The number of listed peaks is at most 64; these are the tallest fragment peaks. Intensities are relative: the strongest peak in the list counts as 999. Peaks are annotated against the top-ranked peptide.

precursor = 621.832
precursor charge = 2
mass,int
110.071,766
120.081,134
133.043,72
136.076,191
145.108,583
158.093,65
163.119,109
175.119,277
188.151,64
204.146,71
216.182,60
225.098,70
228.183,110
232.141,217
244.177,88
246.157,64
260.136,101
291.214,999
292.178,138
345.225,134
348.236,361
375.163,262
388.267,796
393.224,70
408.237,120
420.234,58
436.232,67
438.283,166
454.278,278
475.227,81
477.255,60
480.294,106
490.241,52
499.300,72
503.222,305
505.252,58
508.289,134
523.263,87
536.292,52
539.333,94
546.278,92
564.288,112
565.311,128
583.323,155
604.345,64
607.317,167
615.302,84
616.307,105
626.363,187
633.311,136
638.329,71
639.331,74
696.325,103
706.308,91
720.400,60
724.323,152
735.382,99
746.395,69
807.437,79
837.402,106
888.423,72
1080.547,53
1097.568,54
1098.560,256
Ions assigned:
291.214 y1+
348.236 y2+
607.317 y5+
720.400 y6+
807.437 y7+
232.141 b1+
436.232 b3+
523.263 b4+
505.252 b4-H2O+
204.146 a1+
408.237 a3+
120.081 F immonium
145.108 cleaved tag
Peptide call: (itraq4)-SGFSLGSDGK(itraq4)
Certainty: high, 95%
Next best: none found
PTMs: an iTRAQ 4-plex tag on the N-terminus and an iTRAQ 4-plex tag on K10 | Matched intensity: 30% | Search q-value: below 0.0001 | Measured neutral mass: 1241.649 Da

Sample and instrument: The analysed material came from Mus musculus. Proteins were cut into peptides with trypsin. The measurements were made on Q Exactive.